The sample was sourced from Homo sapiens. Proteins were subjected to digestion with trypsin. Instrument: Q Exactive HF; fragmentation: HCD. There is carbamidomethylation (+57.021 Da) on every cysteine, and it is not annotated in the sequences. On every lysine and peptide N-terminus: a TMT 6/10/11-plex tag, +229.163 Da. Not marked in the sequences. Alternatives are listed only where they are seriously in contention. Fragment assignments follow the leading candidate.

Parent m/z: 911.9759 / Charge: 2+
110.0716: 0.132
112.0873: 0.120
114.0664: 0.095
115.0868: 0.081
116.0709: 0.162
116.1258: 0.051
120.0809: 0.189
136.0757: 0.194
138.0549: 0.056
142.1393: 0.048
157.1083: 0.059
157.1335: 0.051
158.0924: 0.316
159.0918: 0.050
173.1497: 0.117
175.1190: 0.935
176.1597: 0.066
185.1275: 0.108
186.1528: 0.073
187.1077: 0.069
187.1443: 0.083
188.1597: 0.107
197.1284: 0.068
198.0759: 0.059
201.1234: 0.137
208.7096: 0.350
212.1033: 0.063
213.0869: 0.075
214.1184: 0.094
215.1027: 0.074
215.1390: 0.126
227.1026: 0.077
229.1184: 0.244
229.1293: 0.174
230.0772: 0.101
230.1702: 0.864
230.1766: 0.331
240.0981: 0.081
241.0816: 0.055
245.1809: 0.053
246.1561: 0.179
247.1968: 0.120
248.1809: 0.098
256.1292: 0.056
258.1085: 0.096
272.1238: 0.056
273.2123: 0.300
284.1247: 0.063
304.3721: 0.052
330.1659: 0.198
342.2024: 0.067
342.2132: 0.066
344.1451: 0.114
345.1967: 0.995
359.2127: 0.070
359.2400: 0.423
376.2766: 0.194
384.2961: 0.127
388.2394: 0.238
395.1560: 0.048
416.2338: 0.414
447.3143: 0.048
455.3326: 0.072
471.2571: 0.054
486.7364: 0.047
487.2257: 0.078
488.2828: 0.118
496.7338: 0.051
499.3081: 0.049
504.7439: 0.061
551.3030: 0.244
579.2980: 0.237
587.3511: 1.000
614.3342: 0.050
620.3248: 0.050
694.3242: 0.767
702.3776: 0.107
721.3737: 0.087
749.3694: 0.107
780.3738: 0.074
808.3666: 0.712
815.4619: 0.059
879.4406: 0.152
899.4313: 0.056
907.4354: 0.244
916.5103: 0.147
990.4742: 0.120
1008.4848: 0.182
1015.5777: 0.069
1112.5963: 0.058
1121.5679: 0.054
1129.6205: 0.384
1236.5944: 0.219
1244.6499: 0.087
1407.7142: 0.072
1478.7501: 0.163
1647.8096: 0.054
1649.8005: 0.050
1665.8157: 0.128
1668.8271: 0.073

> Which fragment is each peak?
{"R-NH3 immonium": 112.0873, "Y immonium": 136.0757, "y1-H2O": 157.1083, "int LA-CO": 157.1335, "y1-NH3": 158.0924, "y1": 175.1190, "int LA": 185.1275, "int DV-CO": 187.1077, "int TL-CO": 187.1443, "int TL-H2O": 197.1284, "int VT": 201.1234, "int NV": 214.1184, "int DV": 215.1027, "int TL": 215.1390, "int LD": 229.1184, "y2-NH3": 229.1293, "int DN": 230.0772, "whole tag": 230.1702, "y2": 246.1561, "int TLD": 330.1659, "int VEL": 342.2024, "y3-NH3": 342.2132, "int DVE": 344.1451, "b1": 345.1967, "y3": 359.2400, "a2": 388.2394, "b2": 416.2338, "y4-NH3": 471.2571, "y4": 488.2828, "a3": 551.3030, "b3": 579.2980, "y5": 587.3511, "b4": 694.3242, "y6": 702.3776, "a5": 780.3738, "b5": 808.3666, "y7": 815.4619, "a6": 879.4406, "b6": 907.4354, "y8": 916.5103, "b7-H2O": 990.4742, "b7": 1008.4848, "y9": 1015.5777, "y10-NH3": 1112.5963, "b8": 1121.5679, "y10": 1129.6205, "b9": 1236.5944, "y11": 1244.6499, "y12": 1407.7142, "y13": 1478.7501}

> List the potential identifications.
DAYDNVTLDVELAR
Reliability: almost certain
Close rivals: nothing close